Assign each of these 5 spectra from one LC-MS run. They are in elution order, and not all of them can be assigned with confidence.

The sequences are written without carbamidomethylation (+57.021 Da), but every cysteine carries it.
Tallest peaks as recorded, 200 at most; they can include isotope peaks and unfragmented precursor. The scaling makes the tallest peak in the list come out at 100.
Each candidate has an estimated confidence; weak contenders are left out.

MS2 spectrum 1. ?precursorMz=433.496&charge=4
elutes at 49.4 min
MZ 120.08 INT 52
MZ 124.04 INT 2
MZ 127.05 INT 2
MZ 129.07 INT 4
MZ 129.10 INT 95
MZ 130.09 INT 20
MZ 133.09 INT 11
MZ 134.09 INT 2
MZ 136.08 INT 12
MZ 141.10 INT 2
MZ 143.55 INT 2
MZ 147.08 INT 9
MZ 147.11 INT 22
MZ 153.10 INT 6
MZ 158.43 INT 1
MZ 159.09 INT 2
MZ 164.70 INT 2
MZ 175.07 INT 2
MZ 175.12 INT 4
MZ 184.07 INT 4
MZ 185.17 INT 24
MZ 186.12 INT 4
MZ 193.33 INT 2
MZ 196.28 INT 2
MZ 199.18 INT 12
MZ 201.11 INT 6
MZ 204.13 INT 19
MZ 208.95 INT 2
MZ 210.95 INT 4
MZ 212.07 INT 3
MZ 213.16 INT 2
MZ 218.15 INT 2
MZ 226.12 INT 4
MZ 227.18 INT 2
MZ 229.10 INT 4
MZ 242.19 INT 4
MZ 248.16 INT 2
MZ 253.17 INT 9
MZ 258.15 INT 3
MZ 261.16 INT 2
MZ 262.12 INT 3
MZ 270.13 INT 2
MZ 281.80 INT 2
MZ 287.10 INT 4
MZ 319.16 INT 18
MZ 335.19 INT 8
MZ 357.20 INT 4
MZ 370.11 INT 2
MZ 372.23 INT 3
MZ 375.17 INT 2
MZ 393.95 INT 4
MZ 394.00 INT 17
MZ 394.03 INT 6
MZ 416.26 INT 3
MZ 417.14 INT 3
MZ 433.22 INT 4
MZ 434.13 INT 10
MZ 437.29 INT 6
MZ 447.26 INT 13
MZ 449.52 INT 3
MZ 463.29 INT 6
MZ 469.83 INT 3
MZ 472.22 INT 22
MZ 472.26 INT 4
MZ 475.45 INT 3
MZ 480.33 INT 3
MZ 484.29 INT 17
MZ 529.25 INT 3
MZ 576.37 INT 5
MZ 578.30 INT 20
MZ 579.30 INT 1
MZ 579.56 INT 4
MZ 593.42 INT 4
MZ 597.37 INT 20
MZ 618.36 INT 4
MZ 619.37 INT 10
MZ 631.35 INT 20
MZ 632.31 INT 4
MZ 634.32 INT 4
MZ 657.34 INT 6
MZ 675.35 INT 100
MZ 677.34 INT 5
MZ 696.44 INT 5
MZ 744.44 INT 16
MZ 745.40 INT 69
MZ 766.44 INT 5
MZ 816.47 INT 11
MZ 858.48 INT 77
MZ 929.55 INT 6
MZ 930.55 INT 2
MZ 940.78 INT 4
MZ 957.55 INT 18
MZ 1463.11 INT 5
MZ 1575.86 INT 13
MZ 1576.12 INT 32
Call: VLIRVDFNVPMKDGK
Conf.: 0.99
Ion assignments:
120.08 imm. F
129.10 y1-H2O
130.09 y1-NH3
147.11 y1
185.17 a2
186.12 y2-H2O
204.13 y2
213.16 b2
319.16 y3
357.20 int. PMK
375.17 int. MKD
447.26 y4
472.22 int. PMKD
484.29 int. IRVD
529.25 int. PMKDG
578.30 y5
579.30 y5 M+1
657.34 y6-H2O
675.35 y6
696.44 b6
929.55 a8
930.55 a8 M+1
957.55 b8

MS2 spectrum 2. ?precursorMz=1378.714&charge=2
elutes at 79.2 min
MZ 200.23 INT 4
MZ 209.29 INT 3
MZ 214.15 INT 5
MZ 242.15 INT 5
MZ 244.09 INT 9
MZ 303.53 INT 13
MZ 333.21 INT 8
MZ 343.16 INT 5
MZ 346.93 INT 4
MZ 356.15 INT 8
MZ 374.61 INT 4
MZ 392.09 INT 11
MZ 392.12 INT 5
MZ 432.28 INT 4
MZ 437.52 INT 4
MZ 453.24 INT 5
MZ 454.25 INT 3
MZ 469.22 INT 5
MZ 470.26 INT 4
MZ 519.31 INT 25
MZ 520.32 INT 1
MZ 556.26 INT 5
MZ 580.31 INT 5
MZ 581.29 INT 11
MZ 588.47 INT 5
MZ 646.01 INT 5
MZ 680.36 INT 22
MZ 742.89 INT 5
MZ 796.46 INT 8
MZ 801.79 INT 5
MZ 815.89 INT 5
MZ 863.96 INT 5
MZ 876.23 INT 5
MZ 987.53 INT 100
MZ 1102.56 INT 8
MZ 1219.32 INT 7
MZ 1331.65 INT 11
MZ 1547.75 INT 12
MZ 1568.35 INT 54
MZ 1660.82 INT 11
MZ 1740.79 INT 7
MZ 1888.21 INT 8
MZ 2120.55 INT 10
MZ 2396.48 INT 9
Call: QLIDQVVQTALSETQDPEEISVSVK
Conf.: 0.90
Ion assignments:
214.15 a2
242.15 b2
244.09 int. DQ
333.21 y3
343.16 int. DQV
356.15 int. PEE
432.28 y4
453.24 b4-NH3
470.26 b4
519.31 y5
520.32 y5 M+1
556.26 int. PEEIS
580.31 b5-H2O
581.29 b5-NH3
680.36 b6-NH3
796.46 b7
987.53 y9
1102.56 y10
1331.65 y12
1547.75 y14
1660.82 y15

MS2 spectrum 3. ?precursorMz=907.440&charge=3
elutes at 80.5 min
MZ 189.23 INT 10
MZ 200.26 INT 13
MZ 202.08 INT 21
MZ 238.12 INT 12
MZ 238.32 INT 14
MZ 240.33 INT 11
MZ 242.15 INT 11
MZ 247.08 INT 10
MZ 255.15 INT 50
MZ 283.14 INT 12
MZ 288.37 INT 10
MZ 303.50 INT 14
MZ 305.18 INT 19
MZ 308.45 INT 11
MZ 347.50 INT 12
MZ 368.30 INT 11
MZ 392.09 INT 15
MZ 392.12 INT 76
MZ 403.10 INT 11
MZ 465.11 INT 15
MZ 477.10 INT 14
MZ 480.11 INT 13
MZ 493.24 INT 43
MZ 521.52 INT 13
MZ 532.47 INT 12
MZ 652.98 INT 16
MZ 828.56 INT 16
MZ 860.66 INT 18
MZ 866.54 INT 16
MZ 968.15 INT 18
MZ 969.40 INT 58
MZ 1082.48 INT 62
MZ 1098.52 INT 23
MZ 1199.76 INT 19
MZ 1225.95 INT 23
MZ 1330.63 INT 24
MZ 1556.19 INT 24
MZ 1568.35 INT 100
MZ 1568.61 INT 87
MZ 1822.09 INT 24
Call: GGSVGDAGGAADRVINQLLTEMDGMSAK
Conf.: 0.60
Ion assignments:
202.08 b3
238.12 y5-H2O(2+)
283.14 b4-H2O
305.18 y3
493.24 y5
969.40 y9
1082.48 y10

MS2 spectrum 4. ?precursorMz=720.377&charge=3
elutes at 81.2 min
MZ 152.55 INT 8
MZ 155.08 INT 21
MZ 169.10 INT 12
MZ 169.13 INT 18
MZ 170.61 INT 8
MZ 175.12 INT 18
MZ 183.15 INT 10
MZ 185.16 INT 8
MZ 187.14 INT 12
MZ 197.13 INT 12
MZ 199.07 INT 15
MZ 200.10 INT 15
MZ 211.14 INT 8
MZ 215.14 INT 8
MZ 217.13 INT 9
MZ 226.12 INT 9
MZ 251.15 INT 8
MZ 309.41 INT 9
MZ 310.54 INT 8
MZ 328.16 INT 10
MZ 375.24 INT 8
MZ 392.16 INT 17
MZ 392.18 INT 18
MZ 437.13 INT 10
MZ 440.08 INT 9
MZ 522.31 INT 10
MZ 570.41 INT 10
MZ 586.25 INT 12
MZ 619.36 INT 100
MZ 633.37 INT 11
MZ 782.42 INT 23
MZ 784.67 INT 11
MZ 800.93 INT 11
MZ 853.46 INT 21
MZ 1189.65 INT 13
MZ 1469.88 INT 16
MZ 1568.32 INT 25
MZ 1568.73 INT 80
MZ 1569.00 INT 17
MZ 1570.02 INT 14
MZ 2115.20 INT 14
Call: (pyro)-QLYSEISNKFLAYPFSLR
Conf.: 0.90
Ion assignments:
175.12 y1
197.13 a2
375.24 y3
522.31 y4
586.25 b5-H2O
619.36 y5
782.42 y6
853.46 y7

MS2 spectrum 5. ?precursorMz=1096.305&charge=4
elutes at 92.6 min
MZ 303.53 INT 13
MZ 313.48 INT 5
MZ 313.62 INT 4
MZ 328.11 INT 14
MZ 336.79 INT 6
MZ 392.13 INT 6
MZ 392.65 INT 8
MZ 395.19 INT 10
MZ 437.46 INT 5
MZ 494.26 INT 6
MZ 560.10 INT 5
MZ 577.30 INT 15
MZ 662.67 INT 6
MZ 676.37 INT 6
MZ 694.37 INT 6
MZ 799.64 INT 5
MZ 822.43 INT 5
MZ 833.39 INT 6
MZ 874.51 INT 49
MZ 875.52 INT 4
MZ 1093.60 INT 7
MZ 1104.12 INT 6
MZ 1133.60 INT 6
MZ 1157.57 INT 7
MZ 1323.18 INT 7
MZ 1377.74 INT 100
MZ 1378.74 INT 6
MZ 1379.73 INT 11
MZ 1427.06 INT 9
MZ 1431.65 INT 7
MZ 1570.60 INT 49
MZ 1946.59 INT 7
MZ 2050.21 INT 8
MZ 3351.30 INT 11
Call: MMEPVIIATEADEITPDDIINPPAEVTVPFMQPYIVQVR
Conf.: 0.60
Ion assignments:
328.11 int. PDD
392.13 b3
395.19 int. PPAE
494.26 int. PPAEV
874.51 y7
875.52 y7 M+1
1133.60 y9
1377.74 y11
1378.74 y11 M+1

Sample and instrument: Biological source: Schistosoma mansoni. Sample conditions: material: esophageal fragment; time: adult, 45 days after mouse infection. Protease for the digest: trypsin.